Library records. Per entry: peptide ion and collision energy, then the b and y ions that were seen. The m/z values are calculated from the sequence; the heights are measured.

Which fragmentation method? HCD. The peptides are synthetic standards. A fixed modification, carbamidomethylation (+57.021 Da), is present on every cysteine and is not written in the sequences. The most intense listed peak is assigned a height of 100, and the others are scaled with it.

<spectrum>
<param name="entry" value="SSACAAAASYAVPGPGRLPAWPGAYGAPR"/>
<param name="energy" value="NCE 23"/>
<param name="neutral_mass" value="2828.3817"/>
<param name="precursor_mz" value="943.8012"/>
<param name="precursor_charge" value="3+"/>
<peakList>
<pt Mz="175.071" y="1" ann="b(2)"/>
<pt Mz="175.119" y="1" ann="y(1)"/>
<pt Mz="246.108" y="1" ann="b(3)"/>
<pt Mz="272.172" y="2" ann="y(2)"/>
<pt Mz="394.706" y="1" ann="y(8)++"/>
<pt Mz="406.139" y="6" ann="b(4)"/>
<pt Mz="477.176" y="8" ann="b(5)"/>
<pt Mz="548.213" y="11" ann="b(6)"/>
<pt Mz="563.294" y="1" ann="y(5)"/>
<pt Mz="619.250" y="11" ann="b(7)"/>
<pt Mz="690.288" y="6" ann="b(8)"/>
<pt Mz="777.320" y="4" ann="b(9)"/>
<pt Mz="783.420" y="3" ann="y(15)++"/>
<pt Mz="788.405" y="9" ann="y(8)"/>
<pt Mz="811.931" y="4" ann="y(16)++"/>
<pt Mz="860.458" y="100" ann="y(17)++"/>
<pt Mz="909.992" y="15" ann="y(18)++"/>
<pt Mz="940.383" y="1" ann="b(10)"/>
<pt Mz="945.510" y="19" ann="y(19)++"/>
<pt Mz="1011.420" y="6" ann="b(11)"/>
<pt Mz="1027.042" y="14" ann="y(20)++"/>
<pt Mz="1070.558" y="32" ann="y(21)++"/>
<pt Mz="1106.077" y="47" ann="y(22)++"/>
<pt Mz="1110.488" y="5" ann="b(12)"/>
<pt Mz="1141.595" y="41" ann="y(23)++"/>
<pt Mz="1142.574" y="71" ann="y(11)"/>
<pt Mz="1177.114" y="33" ann="y(24)++"/>
<pt Mz="1212.632" y="15" ann="y(25)++"/>
<pt Mz="1292.648" y="5" ann="y(26)++"/>
<pt Mz="1328.142" y="2" ann="b(28)++"/>
<pt Mz="1328.166" y="2" ann="y(27)++"/>
</peakList>
</spectrum>

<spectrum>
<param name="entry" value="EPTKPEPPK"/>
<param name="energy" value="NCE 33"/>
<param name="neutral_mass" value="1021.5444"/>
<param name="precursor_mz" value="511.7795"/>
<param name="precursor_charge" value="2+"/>
<peakList>
<pt Mz="147.113" y="7" ann="y(1)"/>
<pt Mz="227.103" y="7" ann="b(2)"/>
<pt Mz="244.166" y="31" ann="y(2)"/>
<pt Mz="341.218" y="100" ann="y(3)"/>
<pt Mz="348.208" y="2" ann="y(6)++"/>
<pt Mz="398.732" y="2" ann="y(7)++"/>
<pt Mz="447.258" y="16" ann="y(8)++"/>
<pt Mz="456.245" y="3" ann="b(4)"/>
<pt Mz="470.261" y="2" ann="y(4)"/>
<pt Mz="553.298" y="2" ann="b(5)"/>
<pt Mz="567.314" y="37" ann="y(5)"/>
<pt Mz="682.341" y="3" ann="b(6)"/>
<pt Mz="695.409" y="6" ann="y(6)"/>
<pt Mz="779.393" y="1" ann="b(7)"/>
<pt Mz="796.456" y="9" ann="y(7)"/>
<pt Mz="876.446" y="5" ann="b(8)"/>
<pt Mz="893.509" y="1" ann="y(8)"/>
</peakList>
</spectrum>

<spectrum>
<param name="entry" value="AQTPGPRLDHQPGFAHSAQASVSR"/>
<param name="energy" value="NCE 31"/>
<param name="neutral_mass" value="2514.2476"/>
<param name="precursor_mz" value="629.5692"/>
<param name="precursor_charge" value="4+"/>
<peakList>
<pt Mz="175.119" y="6" ann="y(1)"/>
<pt Mz="200.103" y="64" ann="b(2)"/>
<pt Mz="262.151" y="2" ann="y(2)"/>
<pt Mz="301.151" y="22" ann="b(3)"/>
<pt Mz="438.890" y="5" ann="y(13)+++"/>
<pt Mz="448.251" y="7" ann="y(4)"/>
<pt Mz="471.741" y="12" ann="y(9)++"/>
<pt Mz="507.260" y="8" ann="y(10)++"/>
<pt Mz="519.289" y="18" ann="y(5)"/>
<pt Mz="537.278" y="13" ann="b(10)++"/>
<pt Mz="580.794" y="4" ann="y(11)++"/>
<pt Mz="601.307" y="24" ann="b(11)++"/>
<pt Mz="603.299" y="5" ann="y(17)+++"/>
<pt Mz="609.305" y="14" ann="y(12)++"/>
<pt Mz="623.643" y="11" ann="b(18)+++"/>
<pt Mz="647.347" y="23" ann="y(6)"/>
<pt Mz="657.831" y="100" ann="y(13)++"/>
<pt Mz="666.329" y="4" ann="b(19)+++"/>
<pt Mz="678.344" y="6" ann="b(13)++"/>
<pt Mz="687.684" y="5" ann="y(19)+++"/>
<pt Mz="706.691" y="7" ann="y(20)+++"/>
<pt Mz="718.384" y="22" ann="y(7)"/>
<pt Mz="739.042" y="88" ann="y(21)+++"/>
<pt Mz="772.725" y="54" ann="y(22)+++"/>
<pt Mz="787.397" y="10" ann="b(15)++"/>
<pt Mz="790.390" y="8" ann="y(15)++"/>
<pt Mz="805.416" y="35" ann="y(8)"/>
<pt Mz="815.411" y="4" ann="y(23)+++"/>
<pt Mz="936.490" y="11" ann="b(9)"/>
<pt Mz="942.475" y="17" ann="y(9)"/>
<pt Mz="1013.512" y="11" ann="y(10)"/>
<pt Mz="1073.549" y="10" ann="b(10)"/>
<pt Mz="1201.607" y="5" ann="b(11)"/>
<pt Mz="1314.655" y="7" ann="y(13)"/>
</peakList>
</spectrum>

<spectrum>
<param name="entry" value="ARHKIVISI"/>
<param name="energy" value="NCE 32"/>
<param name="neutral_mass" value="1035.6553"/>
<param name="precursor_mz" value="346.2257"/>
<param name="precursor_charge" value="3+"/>
<peakList>
<pt Mz="110.071" y="7" ann="H immonium"/>
<pt Mz="132.102" y="100" ann="y(1)"/>
<pt Mz="183.106" y="5" ann="b(3)++"/>
<pt Mz="219.134" y="35" ann="y(2)"/>
<pt Mz="228.146" y="25" ann="b(2)"/>
<pt Mz="247.153" y="34" ann="b(4)++"/>
<pt Mz="303.695" y="62" ann="b(5)++"/>
<pt Mz="353.230" y="30" ann="b(6)++"/>
<pt Mz="365.204" y="40" ann="b(3)"/>
<pt Mz="409.772" y="7" ann="b(7)++"/>
<pt Mz="453.288" y="4" ann="b(8)++"/>
<pt Mz="493.299" y="45" ann="b(4)"/>
<pt Mz="606.383" y="42" ann="b(5)"/>
<pt Mz="705.452" y="20" ann="b(6)"/>
</peakList>
</spectrum>

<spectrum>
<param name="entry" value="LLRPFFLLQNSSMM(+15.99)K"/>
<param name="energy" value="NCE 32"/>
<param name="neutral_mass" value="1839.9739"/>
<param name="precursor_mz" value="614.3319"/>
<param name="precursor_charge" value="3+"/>
<peakList>
<pt Mz="147.113" y="9" ann="y(1)"/>
<pt Mz="227.175" y="5" ann="b(2)"/>
<pt Mz="294.148" y="9" ann="y(2)"/>
<pt Mz="314.202" y="1" ann="b(5)++"/>
<pt Mz="383.277" y="11" ann="b(3)"/>
<pt Mz="387.737" y="9" ann="b(6)++"/>
<pt Mz="421.181" y="3" ann="y(7)++"/>
<pt Mz="425.189" y="7" ann="y(3)"/>
<pt Mz="444.279" y="19" ann="b(7)++"/>
<pt Mz="477.723" y="2" ann="y(8)++"/>
<pt Mz="500.821" y="6" ann="b(8)++"/>
<pt Mz="512.221" y="11" ann="y(4)"/>
<pt Mz="564.850" y="1" ann="b(9)++"/>
<pt Mz="599.253" y="18" ann="y(5)"/>
<pt Mz="621.872" y="1" ann="b(10)++"/>
<pt Mz="627.398" y="16" ann="b(5)"/>
<pt Mz="665.388" y="1" ann="b(11)++"/>
<pt Mz="713.296" y="41" ann="y(6)"/>
<pt Mz="774.466" y="76" ann="b(6)"/>
<pt Mz="807.910" y="1" ann="y(13)++"/>
<pt Mz="841.354" y="27" ann="y(7)"/>
<pt Mz="864.452" y="1" ann="y(14)++"/>
<pt Mz="887.550" y="100" ann="b(7)"/>
<pt Mz="954.438" y="10" ann="y(8)"/>
<pt Mz="1000.634" y="25" ann="b(8)"/>
<pt Mz="1128.693" y="3" ann="b(9)"/>
</peakList>
</spectrum>

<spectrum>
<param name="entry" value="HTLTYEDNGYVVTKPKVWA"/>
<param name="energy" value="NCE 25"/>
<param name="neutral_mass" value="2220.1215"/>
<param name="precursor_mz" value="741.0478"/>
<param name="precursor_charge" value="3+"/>
<peakList>
<pt Mz="239.114" y="65" ann="b(2)"/>
<pt Mz="276.134" y="57" ann="y(2)"/>
<pt Mz="352.198" y="10" ann="b(3)"/>
<pt Mz="364.726" y="6" ann="y(6)++"/>
<pt Mz="375.203" y="8" ann="y(3)"/>
<pt Mz="415.250" y="4" ann="y(7)++"/>
<pt Mz="453.246" y="11" ann="b(4)"/>
<pt Mz="464.784" y="39" ann="y(8)++"/>
<pt Mz="487.714" y="5" ann="b(8)++"/>
<pt Mz="514.319" y="29" ann="y(9)++"/>
<pt Mz="516.225" y="56" ann="b(9)++"/>
<pt Mz="595.850" y="7" ann="y(10)++"/>
<pt Mz="597.757" y="26" ann="b(10)++"/>
<pt Mz="600.350" y="79" ann="y(5)"/>
<pt Mz="616.309" y="12" ann="b(5)"/>
<pt Mz="624.361" y="10" ann="y(11)++"/>
<pt Mz="647.291" y="21" ann="b(11)++"/>
<pt Mz="681.382" y="6" ann="y(12)++"/>
<pt Mz="696.825" y="7" ann="b(12)++"/>
<pt Mz="728.445" y="24" ann="y(6)"/>
<pt Mz="745.352" y="22" ann="b(6)"/>
<pt Mz="747.349" y="10" ann="b(13)++"/>
<pt Mz="803.417" y="9" ann="y(14)++"/>
<pt Mz="829.493" y="65" ann="y(7)"/>
<pt Mz="860.378" y="27" ann="b(7)"/>
<pt Mz="884.949" y="11" ann="y(15)++"/>
<pt Mz="923.970" y="10" ann="b(16)++"/>
<pt Mz="928.561" y="88" ann="y(8)"/>
<pt Mz="935.473" y="18" ann="y(16)++"/>
<pt Mz="973.505" y="30" ann="b(17)++"/>
<pt Mz="992.015" y="29" ann="y(17)++"/>
<pt Mz="1027.630" y="65" ann="y(9)"/>
<pt Mz="1031.443" y="100" ann="b(9)"/>
<pt Mz="1042.539" y="23" ann="y(18)++"/>
<pt Mz="1194.506" y="64" ann="b(10)"/>
<pt Mz="1293.575" y="27" ann="b(11)"/>
<pt Mz="1392.643" y="13" ann="b(12)"/>
</peakList>
</spectrum>

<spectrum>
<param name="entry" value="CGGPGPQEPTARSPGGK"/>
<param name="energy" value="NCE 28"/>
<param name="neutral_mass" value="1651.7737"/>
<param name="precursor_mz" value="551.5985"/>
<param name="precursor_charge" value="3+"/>
<peakList>
<pt Mz="147.113" y="1" ann="y(1)"/>
<pt Mz="204.134" y="1" ann="y(2)"/>
<pt Mz="218.059" y="23" ann="b(2)"/>
<pt Mz="275.081" y="38" ann="b(3)"/>
<pt Mz="358.208" y="3" ann="y(4)"/>
<pt Mz="372.134" y="1" ann="b(4)"/>
<pt Mz="387.217" y="1" ann="y(8)++"/>
<pt Mz="429.155" y="8" ann="b(5)"/>
<pt Mz="435.743" y="26" ann="y(9)++"/>
<pt Mz="445.241" y="1" ann="y(5)"/>
<pt Mz="500.265" y="5" ann="y(10)++"/>
<pt Mz="526.208" y="1" ann="b(6)"/>
<pt Mz="564.294" y="3" ann="y(11)++"/>
<pt Mz="601.342" y="1" ann="y(6)"/>
<pt Mz="612.820" y="41" ann="y(12)++"/>
<pt Mz="641.331" y="28" ann="y(13)++"/>
<pt Mz="654.266" y="3" ann="b(7)"/>
<pt Mz="672.379" y="2" ann="y(7)"/>
<pt Mz="689.857" y="100" ann="y(14)++"/>
<pt Mz="718.368" y="59" ann="y(15)++"/>
<pt Mz="746.879" y="29" ann="y(16)++"/>
<pt Mz="753.841" y="2" ann="b(16)++"/>
<pt Mz="773.426" y="2" ann="y(8)"/>
<pt Mz="783.309" y="3" ann="b(8)"/>
<pt Mz="870.479" y="23" ann="y(9)"/>
<pt Mz="999.522" y="5" ann="y(10)"/>
<pt Mz="1127.580" y="1" ann="y(11)"/>
</peakList>
</spectrum>

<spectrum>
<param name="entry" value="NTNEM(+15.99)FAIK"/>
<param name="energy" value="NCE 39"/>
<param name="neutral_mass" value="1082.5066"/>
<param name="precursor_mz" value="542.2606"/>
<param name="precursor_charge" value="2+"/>
<peakList>
<pt Mz="147.113" y="100" ann="y(1)"/>
<pt Mz="216.098" y="46" ann="b(2)"/>
<pt Mz="260.197" y="45" ann="y(2)"/>
<pt Mz="330.141" y="3" ann="b(3)"/>
<pt Mz="331.234" y="39" ann="y(3)"/>
<pt Mz="478.302" y="42" ann="y(4)"/>
<pt Mz="625.338" y="24" ann="y(5)"/>
<pt Mz="754.380" y="14" ann="y(6)"/>
<pt Mz="868.423" y="17" ann="y(7)"/>
</peakList>
</spectrum>

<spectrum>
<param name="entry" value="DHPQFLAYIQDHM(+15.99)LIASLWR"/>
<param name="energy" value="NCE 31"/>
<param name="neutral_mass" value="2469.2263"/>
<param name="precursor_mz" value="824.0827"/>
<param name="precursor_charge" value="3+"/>
<peakList>
<pt Mz="175.119" y="9" ann="y(1)"/>
<pt Mz="253.093" y="100" ann="b(2)"/>
<pt Mz="474.282" y="2" ann="y(3)"/>
<pt Mz="478.204" y="4" ann="b(4)"/>
<pt Mz="561.314" y="7" ann="y(4)"/>
<pt Mz="571.811" y="4" ann="y(9)++"/>
<pt Mz="625.273" y="3" ann="b(5)"/>
<pt Mz="629.324" y="1" ann="y(10)++"/>
<pt Mz="632.352" y="14" ann="y(5)"/>
<pt Mz="693.353" y="2" ann="y(11)++"/>
<pt Mz="733.347" y="5" ann="b(12)++"/>
<pt Mz="738.357" y="3" ann="b(6)"/>
<pt Mz="745.436" y="11" ann="y(6)"/>
<pt Mz="749.895" y="3" ann="y(12)++"/>
<pt Mz="806.864" y="2" ann="b(13)++"/>
<pt Mz="809.394" y="7" ann="b(7)"/>
<pt Mz="831.427" y="5" ann="y(13)++"/>
<pt Mz="858.520" y="12" ann="y(7)"/>
<pt Mz="863.406" y="1" ann="b(14)++"/>
<pt Mz="866.946" y="8" ann="y(14)++"/>
<pt Mz="923.488" y="7" ann="y(15)++"/>
<pt Mz="972.457" y="5" ann="b(8)"/>
<pt Mz="997.022" y="11" ann="y(16)++"/>
<pt Mz="1005.555" y="5" ann="y(8)"/>
<pt Mz="1061.051" y="2" ann="y(17)++"/>
<pt Mz="1085.542" y="1" ann="b(9)"/>
<pt Mz="1109.578" y="20" ann="y(18)++"/>
<pt Mz="1142.614" y="4" ann="y(9)"/>
<pt Mz="1257.641" y="3" ann="y(10)"/>
<pt Mz="1328.627" y="2" ann="b(11)"/>
<pt Mz="1385.699" y="5" ann="y(11)"/>
<pt Mz="1498.783" y="1" ann="y(12)"/>
</peakList>
</spectrum>

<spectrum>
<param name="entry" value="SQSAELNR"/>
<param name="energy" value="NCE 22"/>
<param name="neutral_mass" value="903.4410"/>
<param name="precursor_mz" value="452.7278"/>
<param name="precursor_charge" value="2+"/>
<peakList>
<pt Mz="175.119" y="2" ann="y(1)"/>
<pt Mz="216.098" y="54" ann="b(2)"/>
<pt Mz="289.162" y="2" ann="y(2)"/>
<pt Mz="303.130" y="6" ann="b(3)"/>
<pt Mz="402.246" y="4" ann="y(3)"/>
<pt Mz="409.212" y="2" ann="y(7)++"/>
<pt Mz="531.289" y="10" ann="y(4)"/>
<pt Mz="602.326" y="16" ann="y(5)"/>
<pt Mz="689.358" y="100" ann="y(6)"/>
</peakList>
</spectrum>

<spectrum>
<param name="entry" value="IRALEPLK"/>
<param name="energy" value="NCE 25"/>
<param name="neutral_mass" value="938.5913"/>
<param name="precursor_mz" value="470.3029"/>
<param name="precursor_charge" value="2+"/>
<peakList>
<pt Mz="147.113" y="54" ann="y(1)"/>
<pt Mz="260.197" y="6" ann="y(2)"/>
<pt Mz="270.192" y="2" ann="b(2)"/>
<pt Mz="292.182" y="5" ann="b(5)++"/>
<pt Mz="340.708" y="34" ann="b(6)++"/>
<pt Mz="357.250" y="55" ann="y(3)"/>
<pt Mz="397.250" y="1" ann="b(7)++"/>
<pt Mz="454.314" y="5" ann="b(4)"/>
<pt Mz="583.356" y="100" ann="b(5)"/>
<pt Mz="670.413" y="8" ann="y(6)"/>
<pt Mz="680.409" y="10" ann="b(6)"/>
<pt Mz="793.493" y="88" ann="b(7)"/>
</peakList>
</spectrum>

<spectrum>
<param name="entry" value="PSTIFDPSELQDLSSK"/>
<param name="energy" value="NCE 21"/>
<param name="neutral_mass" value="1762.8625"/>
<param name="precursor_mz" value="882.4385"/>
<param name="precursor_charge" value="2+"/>
<peakList>
<pt Mz="147.113" y="4" ann="y(1)"/>
<pt Mz="185.092" y="6" ann="b(2)"/>
<pt Mz="234.145" y="5" ann="y(2)"/>
<pt Mz="286.140" y="19" ann="b(3)"/>
<pt Mz="321.177" y="13" ann="y(3)"/>
<pt Mz="399.224" y="33" ann="b(4)"/>
<pt Mz="434.261" y="8" ann="y(4)"/>
<pt Mz="546.292" y="27" ann="b(5)"/>
<pt Mz="549.288" y="7" ann="y(5)"/>
<pt Mz="552.283" y="4" ann="y(10)++"/>
<pt Mz="661.319" y="89" ann="b(6)"/>
<pt Mz="677.346" y="6" ann="y(6)"/>
<pt Mz="683.330" y="4" ann="y(12)++"/>
<pt Mz="739.872" y="2" ann="y(13)++"/>
<pt Mz="790.396" y="14" ann="y(14)++"/>
<pt Mz="833.912" y="5" ann="y(15)++"/>
<pt Mz="974.447" y="3" ann="b(9)"/>
<pt Mz="1006.505" y="4" ann="y(9)"/>
<pt Mz="1087.531" y="5" ann="b(10)"/>
<pt Mz="1103.558" y="100" ann="y(10)"/>
<pt Mz="1215.589" y="3" ann="b(11)"/>
<pt Mz="1218.585" y="39" ann="y(11)"/>
<pt Mz="1330.616" y="6" ann="b(12)"/>
<pt Mz="1365.653" y="49" ann="y(12)"/>
<pt Mz="1443.700" y="6" ann="b(13)"/>
<pt Mz="1478.737" y="7" ann="y(13)"/>
<pt Mz="1530.732" y="3" ann="b(14)"/>
<pt Mz="1579.785" y="4" ann="y(14)"/>
</peakList>
</spectrum>